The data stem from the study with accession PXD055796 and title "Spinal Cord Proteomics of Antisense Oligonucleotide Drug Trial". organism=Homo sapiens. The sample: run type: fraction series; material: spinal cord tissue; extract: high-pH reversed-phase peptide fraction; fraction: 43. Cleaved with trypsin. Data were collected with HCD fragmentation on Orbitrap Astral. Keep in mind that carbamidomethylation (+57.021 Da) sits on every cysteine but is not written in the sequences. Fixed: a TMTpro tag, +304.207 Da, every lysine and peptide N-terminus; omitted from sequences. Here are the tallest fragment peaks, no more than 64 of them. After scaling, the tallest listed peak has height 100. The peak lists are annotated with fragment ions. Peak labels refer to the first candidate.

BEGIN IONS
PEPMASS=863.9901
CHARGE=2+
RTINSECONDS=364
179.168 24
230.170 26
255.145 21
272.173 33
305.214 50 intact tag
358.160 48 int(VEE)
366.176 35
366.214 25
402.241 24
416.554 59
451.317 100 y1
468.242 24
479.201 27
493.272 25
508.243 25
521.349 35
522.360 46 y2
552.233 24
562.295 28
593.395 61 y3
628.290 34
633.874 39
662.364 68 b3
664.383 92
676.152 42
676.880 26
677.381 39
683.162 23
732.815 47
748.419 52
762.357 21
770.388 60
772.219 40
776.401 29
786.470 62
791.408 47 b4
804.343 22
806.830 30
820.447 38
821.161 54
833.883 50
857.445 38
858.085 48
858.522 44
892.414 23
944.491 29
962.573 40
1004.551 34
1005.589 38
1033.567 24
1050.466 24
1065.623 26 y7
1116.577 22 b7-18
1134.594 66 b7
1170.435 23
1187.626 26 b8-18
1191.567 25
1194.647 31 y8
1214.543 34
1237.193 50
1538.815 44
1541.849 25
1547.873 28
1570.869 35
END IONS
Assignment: EVEETIEAAK - 99%
Monoisotopic mass: 1725.9646 Da | Error: +0.6 ppm | Explained intensity: 24% | Cleavages seen: 6 of 9 | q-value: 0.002 | Taxon: Homo sapiens | Stretches of unproven order: E1-V2, T5-E7